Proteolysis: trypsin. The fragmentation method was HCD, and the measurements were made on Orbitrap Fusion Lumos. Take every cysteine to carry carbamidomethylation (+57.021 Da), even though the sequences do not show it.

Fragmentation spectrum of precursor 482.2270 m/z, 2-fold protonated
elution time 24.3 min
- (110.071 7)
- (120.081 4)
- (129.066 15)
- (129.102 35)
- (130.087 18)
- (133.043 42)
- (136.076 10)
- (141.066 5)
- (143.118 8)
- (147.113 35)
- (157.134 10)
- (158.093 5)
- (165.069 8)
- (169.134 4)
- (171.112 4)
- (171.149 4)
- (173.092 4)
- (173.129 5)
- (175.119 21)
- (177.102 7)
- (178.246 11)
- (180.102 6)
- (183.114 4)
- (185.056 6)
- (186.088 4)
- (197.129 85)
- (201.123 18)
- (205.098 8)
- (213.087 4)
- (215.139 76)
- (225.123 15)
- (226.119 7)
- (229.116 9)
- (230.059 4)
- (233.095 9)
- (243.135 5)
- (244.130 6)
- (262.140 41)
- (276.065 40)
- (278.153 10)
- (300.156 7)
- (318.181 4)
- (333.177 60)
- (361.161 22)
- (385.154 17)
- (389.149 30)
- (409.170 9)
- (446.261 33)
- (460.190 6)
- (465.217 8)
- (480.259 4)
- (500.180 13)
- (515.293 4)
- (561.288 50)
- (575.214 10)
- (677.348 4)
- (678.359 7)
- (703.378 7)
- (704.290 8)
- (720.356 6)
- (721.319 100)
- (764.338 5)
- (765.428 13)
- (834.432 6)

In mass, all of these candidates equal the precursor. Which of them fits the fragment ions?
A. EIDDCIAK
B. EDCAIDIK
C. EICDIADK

The answer is EICDIADK, option C.

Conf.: 99%
Fragment ions: {"147.113": "y1", "262.140": "y2", "333.177": "y3", "446.261": "y4", "561.288": "y5", "721.319": "y6", "361.161": "y6++", "243.135": "b2", "129.102": "y1-H2O", "130.087": "y1-NH3", "244.130": "y2-H2O", "704.290": "y6-NH3", "225.123": "b2-H2O", "385.154": "b3-H2O", "500.180": "b4-H2O", "215.139": "a2", "201.123": "int DI-CO", "229.116": "int DI", "276.065": "int CD", "300.156": "int DIA", "389.149": "int ICD", "133.043": "Imm-C(cam)"}